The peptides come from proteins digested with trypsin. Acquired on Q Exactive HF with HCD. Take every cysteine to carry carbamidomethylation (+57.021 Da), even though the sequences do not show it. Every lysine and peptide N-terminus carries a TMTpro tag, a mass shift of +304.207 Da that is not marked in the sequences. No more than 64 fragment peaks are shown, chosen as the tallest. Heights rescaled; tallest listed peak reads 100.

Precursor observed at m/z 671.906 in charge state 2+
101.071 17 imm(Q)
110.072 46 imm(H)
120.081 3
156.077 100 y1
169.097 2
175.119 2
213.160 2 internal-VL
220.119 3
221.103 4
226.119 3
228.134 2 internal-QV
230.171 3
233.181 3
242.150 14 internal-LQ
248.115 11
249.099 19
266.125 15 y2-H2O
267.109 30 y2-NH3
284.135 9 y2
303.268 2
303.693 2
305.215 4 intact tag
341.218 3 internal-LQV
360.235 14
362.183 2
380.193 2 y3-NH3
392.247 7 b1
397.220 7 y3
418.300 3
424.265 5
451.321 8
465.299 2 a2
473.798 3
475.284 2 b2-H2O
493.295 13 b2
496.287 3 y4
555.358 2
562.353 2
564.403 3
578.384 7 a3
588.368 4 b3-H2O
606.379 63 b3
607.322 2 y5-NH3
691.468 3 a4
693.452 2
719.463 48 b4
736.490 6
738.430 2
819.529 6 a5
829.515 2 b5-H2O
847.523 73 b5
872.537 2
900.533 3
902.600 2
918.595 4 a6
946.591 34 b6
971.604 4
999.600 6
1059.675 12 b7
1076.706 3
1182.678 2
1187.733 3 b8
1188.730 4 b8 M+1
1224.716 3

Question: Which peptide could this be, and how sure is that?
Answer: STLLQVLQH (secure)

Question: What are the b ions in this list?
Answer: b1, b2, b3, b4, b5, b6, b7 and b8.

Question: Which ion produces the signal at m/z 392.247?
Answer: m/z 392.247 = b1; the first residue (S), charge 1+.

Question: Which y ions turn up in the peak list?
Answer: y1, y2, y3 and y4.